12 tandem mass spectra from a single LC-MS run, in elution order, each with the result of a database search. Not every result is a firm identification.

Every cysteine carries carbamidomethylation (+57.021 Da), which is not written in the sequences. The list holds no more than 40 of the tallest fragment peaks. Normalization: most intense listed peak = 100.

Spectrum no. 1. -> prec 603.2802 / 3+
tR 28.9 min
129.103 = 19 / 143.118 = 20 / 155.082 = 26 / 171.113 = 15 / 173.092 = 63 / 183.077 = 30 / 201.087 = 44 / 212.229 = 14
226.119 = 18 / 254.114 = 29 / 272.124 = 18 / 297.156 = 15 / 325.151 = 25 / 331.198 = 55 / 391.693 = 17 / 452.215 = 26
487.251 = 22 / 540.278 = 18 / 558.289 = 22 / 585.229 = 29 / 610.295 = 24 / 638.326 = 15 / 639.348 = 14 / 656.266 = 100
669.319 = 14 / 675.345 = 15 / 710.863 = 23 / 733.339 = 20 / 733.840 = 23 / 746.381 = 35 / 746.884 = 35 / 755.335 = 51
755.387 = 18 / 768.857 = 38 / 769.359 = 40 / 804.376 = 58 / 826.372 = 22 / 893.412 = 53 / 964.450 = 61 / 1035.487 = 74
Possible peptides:
* EAAAERPGEAAVASS[Phospho]PSK: 85%
* EAAAERPGEAAVAS[Phospho]SPSK: 10%
Same sequence; the site is what is uncertain.
Mods: phosphorylation on S15
Theoretical neutral mass: 1806.8149 Da
Cleavages seen: 9 of 17
Species: Homo sapiens
Neutral mass: 1806.819 Da
Peptide ends: one end was not made by the enzyme
Annotation for the leading candidate: {"331.20": "y3", "585.23": "y5", "656.27": "y6", "755.34": "y7", "826.37": "y8", "733.34": "y14^2+", "768.86": "y15^2+", "804.38": "y16^2+", "201.09": "b2", "272.12": "b3", "391.69": "b8^2+", "129.10": "y1-H2O", "487.25": "y5-H3PO4", "558.29": "y6-H3PO4", "755.39": "y16-H3PO4^2+", "183.08": "b2-H2O", "254.11": "b3-H2O", "325.15": "b4-H2O", "610.30": "b6-H2O", "893.41": "b9-H2O", "964.45": "b10-H2O", "1035.49": "b11-H2O", "173.09": "a2", "143.12": "internal AV-CO", "155.08": "internal PG", "171.11": "internal AV", "733.84": "y14^2+ M+1", "769.36": "y15^2+ M+1"}

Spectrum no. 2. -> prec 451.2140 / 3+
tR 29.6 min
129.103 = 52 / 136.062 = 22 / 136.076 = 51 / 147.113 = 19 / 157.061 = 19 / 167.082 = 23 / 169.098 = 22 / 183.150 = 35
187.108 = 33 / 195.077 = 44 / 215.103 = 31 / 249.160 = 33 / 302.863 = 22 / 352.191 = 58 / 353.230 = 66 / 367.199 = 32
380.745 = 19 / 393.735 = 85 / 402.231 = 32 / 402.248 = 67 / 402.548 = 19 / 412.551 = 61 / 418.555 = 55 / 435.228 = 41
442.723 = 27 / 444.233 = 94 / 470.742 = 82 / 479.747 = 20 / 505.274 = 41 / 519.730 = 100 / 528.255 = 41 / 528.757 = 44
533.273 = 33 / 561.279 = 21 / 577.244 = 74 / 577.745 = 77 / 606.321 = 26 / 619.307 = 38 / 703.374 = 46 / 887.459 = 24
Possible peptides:
* SS[Phospho]PIPSPTSDRK: 75%
* S[Phospho]SPIPSPTSDRK: 25%
Same sequence; the site is what is uncertain.
Species: Homo sapiens
Neutral mass: 1350.620 Da
Annotation for the leading candidate: {"147.11": "y1", "505.27": "y4", "606.32": "y5", "703.37": "y6", "352.19": "y6^2+", "887.46": "y8", "444.23": "y8^2+", "129.10": "y1-H2O", "435.23": "y8-H2O^2+", "157.06": "b2-H3PO4", "367.20": "b4-H3PO4", "418.56": "prec-H3PO4^3+"}

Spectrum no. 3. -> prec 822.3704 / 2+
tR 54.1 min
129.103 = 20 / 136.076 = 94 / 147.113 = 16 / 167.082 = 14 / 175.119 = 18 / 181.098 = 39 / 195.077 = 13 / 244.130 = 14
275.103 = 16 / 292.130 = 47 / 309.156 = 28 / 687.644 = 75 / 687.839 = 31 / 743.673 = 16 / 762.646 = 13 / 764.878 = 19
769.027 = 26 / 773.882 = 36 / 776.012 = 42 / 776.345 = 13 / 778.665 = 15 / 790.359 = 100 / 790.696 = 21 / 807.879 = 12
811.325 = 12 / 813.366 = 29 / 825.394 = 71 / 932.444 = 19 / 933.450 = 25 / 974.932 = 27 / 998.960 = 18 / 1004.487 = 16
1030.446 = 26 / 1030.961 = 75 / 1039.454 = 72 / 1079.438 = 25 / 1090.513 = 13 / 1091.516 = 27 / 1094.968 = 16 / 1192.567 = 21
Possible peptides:
* TASLT[Phospho]SASSVDGSRPQ: 25%
* TAS[Phospho]LTSASSVDGSRPQ: 5%
* T[Phospho]ASLTSASSVDGSRPQ: 5%
* something unlisted: 65%
Same sequence; the site is what is uncertain.
Neutral mass: 1642.726 Da
Annotation for the leading candidate: {"244.13": "y2", "932.44": "y9", "1090.51": "y11", "813.37": "prec-H2O^2+"}

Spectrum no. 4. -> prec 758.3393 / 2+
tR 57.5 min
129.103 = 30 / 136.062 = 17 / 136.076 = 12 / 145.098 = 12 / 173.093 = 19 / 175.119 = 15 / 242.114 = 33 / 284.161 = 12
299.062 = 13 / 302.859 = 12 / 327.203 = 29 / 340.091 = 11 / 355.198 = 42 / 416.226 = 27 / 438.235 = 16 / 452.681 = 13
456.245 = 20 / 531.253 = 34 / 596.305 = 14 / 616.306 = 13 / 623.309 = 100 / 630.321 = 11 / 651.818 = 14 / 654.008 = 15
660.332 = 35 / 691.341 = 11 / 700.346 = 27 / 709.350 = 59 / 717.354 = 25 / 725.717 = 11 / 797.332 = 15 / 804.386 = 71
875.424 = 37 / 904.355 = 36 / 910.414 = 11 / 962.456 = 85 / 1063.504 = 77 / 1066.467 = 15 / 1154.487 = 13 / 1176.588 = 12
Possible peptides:
* TAS[Phospho]LTSASSVDGSRP: 98%
Mods: phosphorylation on S3
Theoretical neutral mass: 1514.6614 Da
Cleavages seen: 10 of 14
Species: Homo sapiens
Neutral mass: 1514.664 Da
Peptide ends: one end was not made by the enzyme
Annotation: {"416.23": "y4", "531.25": "y5", "630.32": "y6", "717.35": "y7", "804.39": "y8", "875.42": "y9", "962.46": "y10", "1063.50": "y11", "1176.59": "y12", "173.09": "b2", "340.09": "b3", "623.31": "y13-H3PO4^2+", "242.11": "b3-H3PO4", "355.20": "b4-H3PO4", "456.25": "b5-H3PO4", "651.82": "b14-H3PO4^2+", "145.10": "a2", "709.35": "prec-H3PO4^2+"}

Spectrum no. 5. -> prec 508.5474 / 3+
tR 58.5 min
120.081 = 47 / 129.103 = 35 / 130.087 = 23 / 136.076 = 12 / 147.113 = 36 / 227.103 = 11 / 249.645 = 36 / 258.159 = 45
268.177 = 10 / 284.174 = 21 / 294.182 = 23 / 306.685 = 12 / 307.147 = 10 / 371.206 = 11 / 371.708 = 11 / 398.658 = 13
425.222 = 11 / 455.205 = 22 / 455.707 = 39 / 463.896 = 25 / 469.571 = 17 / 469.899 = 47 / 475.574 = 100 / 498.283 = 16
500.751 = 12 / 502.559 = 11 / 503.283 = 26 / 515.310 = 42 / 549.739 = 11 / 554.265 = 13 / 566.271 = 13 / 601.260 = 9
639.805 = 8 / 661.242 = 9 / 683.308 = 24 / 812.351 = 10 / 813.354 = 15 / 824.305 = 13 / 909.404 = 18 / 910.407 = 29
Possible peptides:
* SFHCEYVS[Phospho]SLSK: 40%
* SFHCEYVSS[Phospho]LSK: 35%
* SFHCEYVSSLS[Phospho]K: 10%
* something unlisted: 15%
Same sequence; the site is what is uncertain.
Species: Homo sapiens
Neutral mass: 1522.620 Da
Annotation for the leading candidate: {"147.11": "y1", "601.26": "y5", "661.24": "b5", "824.31": "b6", "129.10": "y1-H2O", "130.09": "y1-NH3", "503.28": "y5-H3PO4", "683.31": "y6-NH3", "120.08": "immonium F", "136.08": "immonium Y"}

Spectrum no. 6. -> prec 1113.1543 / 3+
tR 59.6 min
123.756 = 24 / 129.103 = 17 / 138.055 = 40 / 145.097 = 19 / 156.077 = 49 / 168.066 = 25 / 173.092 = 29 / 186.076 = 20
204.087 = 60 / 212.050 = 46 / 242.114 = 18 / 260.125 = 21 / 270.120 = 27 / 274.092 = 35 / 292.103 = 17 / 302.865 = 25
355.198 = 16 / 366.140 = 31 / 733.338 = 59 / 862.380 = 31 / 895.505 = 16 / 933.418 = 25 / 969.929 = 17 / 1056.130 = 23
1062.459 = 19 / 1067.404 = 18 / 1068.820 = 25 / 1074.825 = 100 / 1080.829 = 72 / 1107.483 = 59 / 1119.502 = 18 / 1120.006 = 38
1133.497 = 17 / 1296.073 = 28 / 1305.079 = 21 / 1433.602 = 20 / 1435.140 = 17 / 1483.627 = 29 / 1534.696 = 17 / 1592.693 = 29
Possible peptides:
* TASLTS[Phospho]ASSVDGSRPQACTHSESSEGLGQVNH: 15%
* TASLTSASS[Phospho]VDGSRPQACTHSESSEGLGQVNH: 15%
* TASLTSAS[Phospho]SVDGSRPQACTHSESSEGLGQVNH: 15%
* something unlisted: 55%
Same sequence; the site is what is uncertain.
Neutral mass: 3336.441 Da
Annotation for the leading candidate: {"156.08": "y1", "270.12": "y2", "1119.50": "y21^2+", "173.09": "b2", "260.13": "b3", "1305.08": "y25-NH3^2+", "242.11": "b3-H2O", "355.20": "b4-H2O", "145.10": "a2", "1107.48": "prec-NH3^3+", "1120.01": "y21^2+ M+1"}

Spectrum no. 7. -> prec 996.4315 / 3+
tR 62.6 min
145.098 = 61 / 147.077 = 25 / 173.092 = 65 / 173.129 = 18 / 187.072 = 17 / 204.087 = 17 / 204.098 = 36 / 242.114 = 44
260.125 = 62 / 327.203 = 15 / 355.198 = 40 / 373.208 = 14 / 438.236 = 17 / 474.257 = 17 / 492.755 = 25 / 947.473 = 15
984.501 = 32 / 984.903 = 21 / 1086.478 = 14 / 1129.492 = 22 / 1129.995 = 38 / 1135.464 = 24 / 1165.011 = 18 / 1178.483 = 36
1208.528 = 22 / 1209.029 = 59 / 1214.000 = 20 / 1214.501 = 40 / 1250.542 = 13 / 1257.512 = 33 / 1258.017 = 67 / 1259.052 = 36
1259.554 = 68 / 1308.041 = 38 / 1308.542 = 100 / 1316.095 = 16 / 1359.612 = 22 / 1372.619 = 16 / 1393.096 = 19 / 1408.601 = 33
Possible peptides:
* TASLTSASSVDGSRPQACTHS[Phospho]ESSEGLGQ: 15%
* TASLTSASSVDGSRPQACTHSES[Phospho]SEGLGQ: 15%
* TASLTSASSVDGSRPQACTHSESS[Phospho]EGLGQ: 15%
* TASLTSASSVDGSRPQACT[Phospho]HSESSEGLGQ: 10%
* something unlisted: 45%
Same sequence; the site is what is uncertain.
Neutral mass: 2986.273 Da
Annotation for the leading candidate: {"147.08": "y1", "204.10": "y2", "1178.48": "y22^2+", "1214.00": "y23^2+", "1257.51": "y24^2+", "1308.04": "y25^2+", "173.09": "b2", "260.13": "b3", "373.21": "b4", "474.26": "b5", "187.07": "y2-NH3", "1129.49": "y22-H3PO4^2+", "1165.01": "y23-H3PO4^2+", "1208.53": "y24-H3PO4^2+", "1259.05": "y25-H3PO4^2+", "242.11": "b3-H2O", "355.20": "b4-H2O", "145.10": "a2", "1130.00": "y22-H3PO4^2+ M+1", "1209.03": "y24-H3PO4^2+ M+1", "1214.50": "y23^2+ M+1", "1258.02": "y24^2+ M+1", "1259.55": "y25-H3PO4^2+ M+1", "1308.54": "y25^2+ M+1"}

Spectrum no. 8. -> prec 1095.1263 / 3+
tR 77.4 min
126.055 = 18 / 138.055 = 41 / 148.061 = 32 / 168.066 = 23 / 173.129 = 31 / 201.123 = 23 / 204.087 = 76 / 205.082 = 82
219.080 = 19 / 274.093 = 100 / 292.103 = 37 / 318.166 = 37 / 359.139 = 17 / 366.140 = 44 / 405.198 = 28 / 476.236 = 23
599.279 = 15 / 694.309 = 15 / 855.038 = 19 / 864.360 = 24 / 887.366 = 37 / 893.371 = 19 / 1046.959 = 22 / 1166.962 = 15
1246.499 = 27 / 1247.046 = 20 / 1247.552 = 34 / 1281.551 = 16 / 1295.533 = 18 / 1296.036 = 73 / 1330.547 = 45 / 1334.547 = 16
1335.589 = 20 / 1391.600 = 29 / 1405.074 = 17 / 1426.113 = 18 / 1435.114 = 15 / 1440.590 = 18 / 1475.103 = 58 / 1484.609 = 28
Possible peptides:
* SSQGGSLPSEEKGHPQEESEES[Phospho]NVSMASLGE: 15%
* SSQGGS[Phospho]LPSEEKGHPQEESEESNVSMASLGE: 10%
* S[Phospho]SQGGSLPSEEKGHPQEESEESNVSMASLGE: 10%
* SSQGGSLPSEEKGHPQEES[Phospho]EESNVSMASLGE: 10%
* something unlisted: 55%
Same sequence; the site is what is uncertain.
Neutral mass: 3282.357 Da
Annotation for the leading candidate: {"148.06": "y1", "205.08": "y2", "318.17": "y3", "405.20": "y4", "476.24": "y5", "694.31": "y7", "1295.53": "b24^2+", "599.28": "b7-H2O", "1330.55": "b25-NH3^2+", "1475.10": "b28-NH3^2+"}

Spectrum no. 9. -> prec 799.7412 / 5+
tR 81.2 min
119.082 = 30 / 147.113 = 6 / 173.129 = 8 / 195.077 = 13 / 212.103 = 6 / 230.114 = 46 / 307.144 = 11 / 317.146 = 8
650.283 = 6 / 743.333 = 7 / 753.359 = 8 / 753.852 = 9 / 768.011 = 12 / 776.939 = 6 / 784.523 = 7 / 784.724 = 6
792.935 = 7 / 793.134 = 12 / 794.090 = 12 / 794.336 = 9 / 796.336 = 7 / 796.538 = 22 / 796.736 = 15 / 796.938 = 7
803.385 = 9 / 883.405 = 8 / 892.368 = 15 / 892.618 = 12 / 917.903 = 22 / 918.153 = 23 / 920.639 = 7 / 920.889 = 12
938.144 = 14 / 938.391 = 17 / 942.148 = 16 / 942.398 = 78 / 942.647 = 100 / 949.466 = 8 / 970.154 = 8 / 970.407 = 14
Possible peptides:
* TQSIYDDMKNHRES[Phospho]NSNQCVYAAHN[Deamidated]SVIVDECK via the M+1 peak: 55%
* TQSIYDDMKNHRES[Phospho]N[Deamidated]SNQCVYAAHNSVIVDECK via the M+1 peak: 10%
* TQSIYDDMKN[Deamidated]HRES[Phospho]NSNQCVYAAHNSVIVDECK via the M+1 peak: 10%
* TQSIYDDMKNHRES[Phospho]NSN[Deamidated]QCVYAAHNSVIVDECK via the M+1 peak: 10%
* something unlisted: 15%
Neutral mass: 3993.670 Da (M+1 peak)
Annotation for the leading candidate: {"147.11": "y1", "307.14": "y2", "650.28": "y5", "949.47": "y8", "753.85": "y13^2+", "803.39": "y14^2+", "883.41": "y15^2+", "230.11": "b2", "317.15": "b3", "212.10": "b2-H2O"}

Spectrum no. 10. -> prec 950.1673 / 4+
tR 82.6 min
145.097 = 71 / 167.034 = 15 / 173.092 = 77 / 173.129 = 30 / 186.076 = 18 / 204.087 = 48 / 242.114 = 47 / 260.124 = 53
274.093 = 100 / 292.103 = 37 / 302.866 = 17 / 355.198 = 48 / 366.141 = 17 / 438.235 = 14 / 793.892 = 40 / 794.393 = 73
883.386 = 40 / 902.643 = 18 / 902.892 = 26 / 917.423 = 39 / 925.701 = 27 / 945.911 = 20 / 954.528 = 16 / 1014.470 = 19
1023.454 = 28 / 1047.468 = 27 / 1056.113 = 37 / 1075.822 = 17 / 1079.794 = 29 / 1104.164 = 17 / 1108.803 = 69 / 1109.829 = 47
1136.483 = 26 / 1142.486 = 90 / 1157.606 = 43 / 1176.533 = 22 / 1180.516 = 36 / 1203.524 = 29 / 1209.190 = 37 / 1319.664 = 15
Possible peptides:
* TASLTSASS[Phospho]VDGSRPQACTHSESSEGLGQVNHTMEV: 10%
* TASLTSAS[Phospho]SVDGSRPQACTHSESSEGLGQVNHTMEV: 10%
* TASLTSASSVDGS[Phospho]RPQACTHSESSEGLGQVNHTMEV: 5%
* TASLTS[Phospho]ASSVDGSRPQACTHSESSEGLGQVNHTMEV: 5%
* something unlisted: 70%
Same sequence; the site is what is uncertain.
Neutral mass: 3796.640 Da
Annotation for the leading candidate: {"1014.47": "y9", "1056.11": "y29^3+", "1079.79": "y30^3+", "1108.80": "y31^3+", "1142.49": "y32^3+", "1209.19": "y34^3+", "173.09": "b2", "260.12": "b3", "1023.45": "b30^3+", "242.11": "b3-H2O", "355.20": "b4-H2O", "145.10": "a2", "945.91": "prec-NH3^4+"}

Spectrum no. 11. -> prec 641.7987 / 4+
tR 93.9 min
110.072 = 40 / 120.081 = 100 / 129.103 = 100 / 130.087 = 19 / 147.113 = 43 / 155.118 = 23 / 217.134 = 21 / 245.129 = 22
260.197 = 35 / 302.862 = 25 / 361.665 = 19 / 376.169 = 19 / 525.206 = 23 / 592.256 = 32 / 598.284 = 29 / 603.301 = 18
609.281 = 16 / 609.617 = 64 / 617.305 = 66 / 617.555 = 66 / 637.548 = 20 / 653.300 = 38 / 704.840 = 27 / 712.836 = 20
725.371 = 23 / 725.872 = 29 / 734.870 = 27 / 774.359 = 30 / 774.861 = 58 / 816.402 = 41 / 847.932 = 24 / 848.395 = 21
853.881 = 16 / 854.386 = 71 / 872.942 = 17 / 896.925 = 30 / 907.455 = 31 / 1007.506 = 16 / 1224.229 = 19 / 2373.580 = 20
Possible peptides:
* HN[Deamidated]GT[Phospho]GGKSIYGEKFEDENFILK: 90%
Mods: deamidation on N2 and phosphorylation on T4
Theoretical neutral mass: 2563.1632 Da
Cleavages seen: 6 of 21
Species: Homo sapiens
Neutral mass: 2563.166 Da
Annotation: {"147.11": "y1", "260.20": "y2", "1007.51": "y8", "734.87": "y12^2+", "816.40": "y13^2+", "872.94": "y14^2+", "129.10": "y1-H2O", "130.09": "y1-NH3", "725.87": "y12-H2O^2+", "907.46": "y15-H2O^2+", "361.67": "b8-H3PO4^2+", "617.31": "prec-H3PO4^4+", "637.55": "prec-NH3^4+", "110.07": "immonium H", "120.08": "immonium F", "617.56": "prec-H3PO4^4+ M+1"}

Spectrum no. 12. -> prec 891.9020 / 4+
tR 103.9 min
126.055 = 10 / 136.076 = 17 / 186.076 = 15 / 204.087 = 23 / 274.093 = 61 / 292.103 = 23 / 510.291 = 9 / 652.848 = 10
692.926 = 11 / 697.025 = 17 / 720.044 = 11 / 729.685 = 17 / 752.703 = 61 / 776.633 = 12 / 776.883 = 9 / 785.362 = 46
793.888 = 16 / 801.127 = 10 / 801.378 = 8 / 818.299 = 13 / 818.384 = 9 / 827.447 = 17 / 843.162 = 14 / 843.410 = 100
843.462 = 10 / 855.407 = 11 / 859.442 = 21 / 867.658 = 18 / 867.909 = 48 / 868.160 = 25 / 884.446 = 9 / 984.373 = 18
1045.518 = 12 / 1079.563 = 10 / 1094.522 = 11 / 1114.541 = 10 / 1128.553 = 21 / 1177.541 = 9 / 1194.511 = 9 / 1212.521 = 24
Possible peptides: unidentified
Neutral mass: 3563.579 Da

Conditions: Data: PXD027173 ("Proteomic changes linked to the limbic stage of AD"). The sample derives from Homo sapiens. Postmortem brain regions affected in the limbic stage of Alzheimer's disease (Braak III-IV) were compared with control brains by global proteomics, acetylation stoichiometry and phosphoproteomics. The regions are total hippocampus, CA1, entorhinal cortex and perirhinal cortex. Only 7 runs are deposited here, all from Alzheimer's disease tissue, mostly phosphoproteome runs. The sample: material: brain tissue, entorhinal cortex; clinical group: Alzheimer's disease (Braak stage III-IV); extract: Fe(III)-IMAC phosphopeptide enrichment. Proteins were digested with trypsin. Acquisition: HCD on Q Exactive HF.